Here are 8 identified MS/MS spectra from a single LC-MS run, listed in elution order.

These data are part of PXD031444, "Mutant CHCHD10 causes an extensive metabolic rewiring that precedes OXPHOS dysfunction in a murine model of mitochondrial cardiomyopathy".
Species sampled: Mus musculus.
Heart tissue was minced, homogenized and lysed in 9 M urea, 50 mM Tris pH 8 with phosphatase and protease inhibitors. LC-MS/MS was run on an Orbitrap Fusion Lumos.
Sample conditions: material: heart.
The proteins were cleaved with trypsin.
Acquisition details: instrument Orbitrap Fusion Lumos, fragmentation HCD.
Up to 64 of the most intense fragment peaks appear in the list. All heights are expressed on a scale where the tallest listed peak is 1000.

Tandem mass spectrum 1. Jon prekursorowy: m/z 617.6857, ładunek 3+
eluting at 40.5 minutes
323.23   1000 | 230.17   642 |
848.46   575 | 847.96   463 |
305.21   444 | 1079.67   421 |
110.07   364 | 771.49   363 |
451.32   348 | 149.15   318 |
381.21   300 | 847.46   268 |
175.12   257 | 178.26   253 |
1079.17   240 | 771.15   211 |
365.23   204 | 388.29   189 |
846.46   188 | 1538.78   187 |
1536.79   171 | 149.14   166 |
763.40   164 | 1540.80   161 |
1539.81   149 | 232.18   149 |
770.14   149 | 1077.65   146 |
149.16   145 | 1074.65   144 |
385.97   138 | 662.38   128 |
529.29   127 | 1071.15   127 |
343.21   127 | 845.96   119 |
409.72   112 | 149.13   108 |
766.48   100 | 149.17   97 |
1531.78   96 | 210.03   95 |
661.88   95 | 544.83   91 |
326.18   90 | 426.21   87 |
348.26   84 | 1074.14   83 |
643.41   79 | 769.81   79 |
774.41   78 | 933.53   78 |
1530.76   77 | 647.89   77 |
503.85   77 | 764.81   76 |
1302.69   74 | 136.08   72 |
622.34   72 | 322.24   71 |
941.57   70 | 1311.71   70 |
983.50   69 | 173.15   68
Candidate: [+304.2071]-MK[+304.2071]GYPHWPAR (90%)
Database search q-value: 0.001
Peak identities:
| m/z | ion |
|---|---|
| 110.07 | Imm-H |
| 136.08 | Imm-Y |
| 175.12 | y1 |
| 305.21 | cleaved tag |
| 326.18 | y3-NH3 |
| 343.21 | y3 |
| 529.29 | y4 |
| 544.83 | b4^2+ |
| 661.88 | b6^2+ |
| 662.38 | b6^2+ isotope |
| 763.40 | y6 |
| 983.50 | y8 |

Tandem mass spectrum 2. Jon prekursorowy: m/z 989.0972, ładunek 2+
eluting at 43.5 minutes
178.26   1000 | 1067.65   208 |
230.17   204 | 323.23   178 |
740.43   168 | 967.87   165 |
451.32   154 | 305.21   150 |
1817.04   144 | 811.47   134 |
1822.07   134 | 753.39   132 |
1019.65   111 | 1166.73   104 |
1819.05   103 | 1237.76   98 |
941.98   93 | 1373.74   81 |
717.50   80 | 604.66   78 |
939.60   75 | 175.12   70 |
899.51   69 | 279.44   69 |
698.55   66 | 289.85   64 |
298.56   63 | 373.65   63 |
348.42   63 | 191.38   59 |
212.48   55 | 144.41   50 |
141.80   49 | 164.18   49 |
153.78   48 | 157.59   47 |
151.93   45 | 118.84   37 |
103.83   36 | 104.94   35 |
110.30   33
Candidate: [+304.2071]-AMK[+304.2071]QVAGTMK[+304.2071] (99%)
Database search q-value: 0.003
Peak identities:
| m/z | ion |
|---|---|
| 305.21 | cleaved tag |
| 451.32 | y1 |
| 740.43 | y4 |
| 811.47 | y5 |
| 939.60 | b3 |
| 1067.65 | b4 |
| 1166.73 | b5 |
| 1237.76 | b6 |

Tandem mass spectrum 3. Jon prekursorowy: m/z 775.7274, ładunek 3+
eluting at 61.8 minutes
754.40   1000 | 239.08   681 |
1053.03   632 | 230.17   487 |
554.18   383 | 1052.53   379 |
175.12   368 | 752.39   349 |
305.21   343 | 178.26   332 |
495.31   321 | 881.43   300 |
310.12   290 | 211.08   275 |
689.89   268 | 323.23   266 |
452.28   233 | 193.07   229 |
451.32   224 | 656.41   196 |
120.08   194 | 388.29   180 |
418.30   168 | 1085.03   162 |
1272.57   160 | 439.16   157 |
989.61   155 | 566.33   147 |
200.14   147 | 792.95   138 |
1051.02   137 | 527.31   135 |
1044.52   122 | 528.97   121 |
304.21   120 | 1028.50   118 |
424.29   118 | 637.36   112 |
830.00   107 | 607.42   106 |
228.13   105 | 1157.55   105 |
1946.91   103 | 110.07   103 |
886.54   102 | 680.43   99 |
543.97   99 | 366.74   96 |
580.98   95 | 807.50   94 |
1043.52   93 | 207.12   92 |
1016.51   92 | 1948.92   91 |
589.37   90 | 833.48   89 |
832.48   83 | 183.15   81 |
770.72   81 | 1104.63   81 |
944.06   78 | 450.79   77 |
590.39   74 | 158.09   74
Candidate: [+304.2071]-FNADEFEDM[+15.9949]VAEK[+304.2071]R (99%)
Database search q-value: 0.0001
Peak identities:
| m/z | ion |
|---|---|
| 120.08 | Imm-F |
| 158.09 | y1-NH3 |
| 175.12 | y1 |
| 304.21 | y2^2+ |
| 305.21 | cleaved tag |
| 424.29 | a1 |
| 452.28 | b1 |
| 495.31 | y6-CH4SO^2+ |
| 527.31 | y6^2+ |
| 566.33 | b2 |
| 590.39 | y2-NH3 |
| 607.42 | y2 |
| 637.36 | b3 |
| 752.39 | b4 |
| 754.40 | prec-CH4SO^3+ |
| 807.50 | y4 |
| 881.43 | b5 |
| 989.61 | y6-CH4SO |
| 1028.50 | b6 |
| 1104.63 | y7-CH4SO |
| 1157.55 | b7 |
| 1272.57 | b8 |

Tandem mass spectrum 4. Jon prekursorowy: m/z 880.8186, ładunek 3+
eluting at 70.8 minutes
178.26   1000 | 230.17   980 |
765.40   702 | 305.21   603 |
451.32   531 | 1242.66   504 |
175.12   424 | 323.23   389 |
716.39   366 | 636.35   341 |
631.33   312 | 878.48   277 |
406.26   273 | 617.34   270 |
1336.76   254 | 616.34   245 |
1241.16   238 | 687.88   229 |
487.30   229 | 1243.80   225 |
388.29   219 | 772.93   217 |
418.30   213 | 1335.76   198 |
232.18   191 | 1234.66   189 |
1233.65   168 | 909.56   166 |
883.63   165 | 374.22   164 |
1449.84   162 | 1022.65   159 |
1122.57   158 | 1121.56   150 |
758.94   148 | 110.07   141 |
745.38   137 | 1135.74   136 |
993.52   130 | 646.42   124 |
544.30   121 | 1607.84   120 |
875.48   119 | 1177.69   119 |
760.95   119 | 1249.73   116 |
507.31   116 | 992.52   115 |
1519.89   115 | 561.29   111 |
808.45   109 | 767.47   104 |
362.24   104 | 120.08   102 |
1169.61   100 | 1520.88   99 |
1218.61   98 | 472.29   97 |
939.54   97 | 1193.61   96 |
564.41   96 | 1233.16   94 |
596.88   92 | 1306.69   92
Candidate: [+304.2071]-TTEELNEALSAK[+304.2071]EEIAQR (99%)
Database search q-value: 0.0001
Peak identities:
| m/z | ion |
|---|---|
| 175.12 | y1 |
| 305.21 | cleaved tag |
| 374.22 | y3 |
| 406.26 | b1 |
| 487.30 | y4 |
| 507.31 | b2 |
| 616.34 | y5 |
| 636.35 | b3 |
| 745.38 | y6 |
| 765.40 | b4 |
| 878.48 | b5 |
| 992.52 | b6 |
| 993.52 | b6 isotope |
| 1121.56 | b7 |
| 1122.57 | b7 isotope |
| 1177.69 | y7 |
| 1335.76 | y9 |
| 1336.76 | y9 isotope |

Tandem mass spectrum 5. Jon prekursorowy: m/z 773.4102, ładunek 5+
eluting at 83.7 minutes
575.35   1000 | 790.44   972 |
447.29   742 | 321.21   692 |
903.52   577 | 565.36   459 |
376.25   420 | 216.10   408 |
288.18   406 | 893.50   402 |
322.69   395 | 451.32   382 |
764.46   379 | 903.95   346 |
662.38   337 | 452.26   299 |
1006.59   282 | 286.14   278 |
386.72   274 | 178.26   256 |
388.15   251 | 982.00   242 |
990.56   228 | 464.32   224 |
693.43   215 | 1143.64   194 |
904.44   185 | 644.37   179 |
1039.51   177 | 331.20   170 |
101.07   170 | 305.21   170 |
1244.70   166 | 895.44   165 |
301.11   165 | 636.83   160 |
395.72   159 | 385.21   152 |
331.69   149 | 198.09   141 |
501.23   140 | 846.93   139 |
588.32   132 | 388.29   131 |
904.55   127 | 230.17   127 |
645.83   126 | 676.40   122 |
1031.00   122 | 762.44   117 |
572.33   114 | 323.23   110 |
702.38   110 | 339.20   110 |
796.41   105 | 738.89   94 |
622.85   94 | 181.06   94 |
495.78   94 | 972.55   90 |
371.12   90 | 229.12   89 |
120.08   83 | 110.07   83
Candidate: [+304.2071]-AAQSQLSQGDLVVAIDGVNTDTMTHLEAQNK[+304.2071] (99%)
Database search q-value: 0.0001
Peak identities:
| m/z | ion |
|---|---|
| 101.07 | Imm-Q |
| 110.07 | Imm-H |
| 198.09 | internal-QS-H2O |
| 216.10 | internal-QS |
| 229.12 | internal-DL |
| 286.14 | internal-GDL |
| 301.11 | internal-QGD |
| 305.21 | cleaved tag |
| 376.25 | b1 |
| 385.21 | internal-GDLV |
| 388.15 | internal-SQGD |
| 447.29 | b2 |
| 451.32 | y1 |
| 565.36 | y2 |
| 572.33 | y7^2+ |
| 575.35 | b3 |
| 622.85 | y8^2+ |
| 644.37 | b4-H2O |
| 662.38 | b4 |
| 676.40 | y3-NH3 |
| 693.43 | y3 |
| 738.89 | y10^2+ |
| 762.44 | a5 |
| 764.46 | y4 |
| 790.44 | b5 |
| 796.41 | y11^2+ |
| 846.93 | y12^2+ |
| 893.50 | y5 |
| 895.44 | y13-NH3^2+ |
| 903.52 | b6 |
| 903.95 | y13^2+ |
| 972.55 | b7-H2O |
| 982.00 | y15^2+ |
| 990.56 | b7 |
| 1006.59 | y6 |
| 1031.00 | y16-NH3^2+ |
| 1039.51 | y16^2+ |
| 1143.64 | y7 |
| 1244.70 | y8 |

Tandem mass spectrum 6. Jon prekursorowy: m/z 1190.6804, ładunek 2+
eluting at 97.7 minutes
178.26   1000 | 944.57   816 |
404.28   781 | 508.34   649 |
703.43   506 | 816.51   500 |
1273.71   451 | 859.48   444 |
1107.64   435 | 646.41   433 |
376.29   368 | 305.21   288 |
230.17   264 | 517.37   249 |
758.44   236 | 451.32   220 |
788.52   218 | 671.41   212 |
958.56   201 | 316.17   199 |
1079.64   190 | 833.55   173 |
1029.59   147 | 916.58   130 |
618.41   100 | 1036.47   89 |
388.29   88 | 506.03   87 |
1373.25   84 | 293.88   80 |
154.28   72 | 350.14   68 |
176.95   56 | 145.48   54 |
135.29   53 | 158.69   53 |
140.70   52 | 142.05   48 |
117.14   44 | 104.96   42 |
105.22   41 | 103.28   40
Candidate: [+304.2071]-VLEGLQYPFAVTSYGK[+304.2071] (99%)
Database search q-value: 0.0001
Peak identities:
| m/z | ion |
|---|---|
| 305.21 | cleaved tag |
| 316.17 | internal-PFA |
| 376.29 | a1 |
| 404.28 | b1 |
| 451.32 | y1 |
| 508.34 | y2 |
| 517.37 | b2 |
| 618.41 | a3 |
| 646.41 | b3 |
| 671.41 | y3 |
| 703.43 | b4 |
| 758.44 | y4 |
| 788.52 | a5 |
| 816.51 | b5 |
| 859.48 | y5 |
| 916.58 | a6 |
| 944.57 | b6 |
| 958.56 | y6 |
| 1029.59 | y7 |
| 1079.64 | a7 |
| 1107.64 | b7 |
| 1273.71 | y9 |

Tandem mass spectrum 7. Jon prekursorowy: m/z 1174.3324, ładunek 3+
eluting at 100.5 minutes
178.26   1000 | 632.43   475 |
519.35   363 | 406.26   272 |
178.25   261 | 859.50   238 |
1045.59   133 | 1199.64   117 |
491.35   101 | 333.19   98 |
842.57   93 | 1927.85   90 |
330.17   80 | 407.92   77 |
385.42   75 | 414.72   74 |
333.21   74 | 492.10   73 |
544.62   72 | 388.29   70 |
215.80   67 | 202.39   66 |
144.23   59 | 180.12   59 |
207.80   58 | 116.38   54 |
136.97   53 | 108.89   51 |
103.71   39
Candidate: [+304.2071]-TIIPLISQC[+57.0215]TPK[+304.2071]VDFPQDQLATLTGR (90%)
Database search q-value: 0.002
Peak identities:
| m/z | ion |
|---|---|
| 333.19 | y3 |
| 406.26 | b1 |
| 491.35 | a2 |
| 519.35 | b2 |
| 632.43 | b3 |
| 842.57 | b5 |
| 859.50 | y8 |
| 1045.59 | y16^2+ |
| 1199.64 | y11 |

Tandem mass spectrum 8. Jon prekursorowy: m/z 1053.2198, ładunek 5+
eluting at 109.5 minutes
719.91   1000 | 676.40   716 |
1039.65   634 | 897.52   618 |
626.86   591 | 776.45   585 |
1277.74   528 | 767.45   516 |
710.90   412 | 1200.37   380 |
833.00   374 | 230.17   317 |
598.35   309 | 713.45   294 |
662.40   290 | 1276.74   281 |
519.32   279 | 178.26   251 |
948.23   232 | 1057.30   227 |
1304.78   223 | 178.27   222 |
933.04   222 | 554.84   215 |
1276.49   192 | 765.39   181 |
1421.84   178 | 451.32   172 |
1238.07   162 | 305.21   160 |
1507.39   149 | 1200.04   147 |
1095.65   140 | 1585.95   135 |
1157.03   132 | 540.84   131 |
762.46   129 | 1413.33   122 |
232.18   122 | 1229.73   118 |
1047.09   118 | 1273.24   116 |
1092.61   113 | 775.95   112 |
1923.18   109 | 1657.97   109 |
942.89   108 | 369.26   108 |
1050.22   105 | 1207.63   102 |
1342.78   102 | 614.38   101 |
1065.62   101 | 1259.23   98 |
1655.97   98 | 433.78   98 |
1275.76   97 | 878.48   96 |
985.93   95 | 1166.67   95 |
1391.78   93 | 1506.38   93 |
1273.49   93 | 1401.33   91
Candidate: [+304.2071]-K[+304.2071]EGNASGVSLLEALDTILPPTRPTDK[+304.2071]PLRLPLQDVYK[+304.2071] (99%)
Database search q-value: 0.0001
Peak identities:
| m/z | ion |
|---|---|
| 305.21 | cleaved tag |
| 369.26 | b1^2+ |
| 433.78 | b2^2+ |
| 451.32 | y1 |
| 519.32 | b4^2+ |
| 554.84 | b5^2+ |
| 598.35 | b6^2+ |
| 614.38 | y2 |
| 626.86 | b7^2+ |
| 676.40 | b8^2+ |
| 710.90 | b9-H2O^2+ |
| 713.45 | y3 |
| 719.91 | b9^2+ |
| 767.45 | b10-H2O^2+ |
| 776.45 | b10^2+ |
| 833.00 | b11^2+ |
| 897.52 | b12^2+ |
| 933.04 | b13^2+ |
| 948.23 | y19^3+ |
| 985.93 | y20^3+ |
| 1039.65 | y12^2+ |
| 1047.09 | b15^2+ |
| 1057.30 | y22^3+ |
| 1095.65 | y23^3+ |
| 1157.03 | y25^3+ |
| 1166.67 | y7 |
| 1200.04 | y26^3+ |
| 1200.37 | y26^3+ isotope |
| 1259.23 | b19^2+ |
| 1413.33 | y19-NH3^2+ |
| 1421.84 | y19^2+ |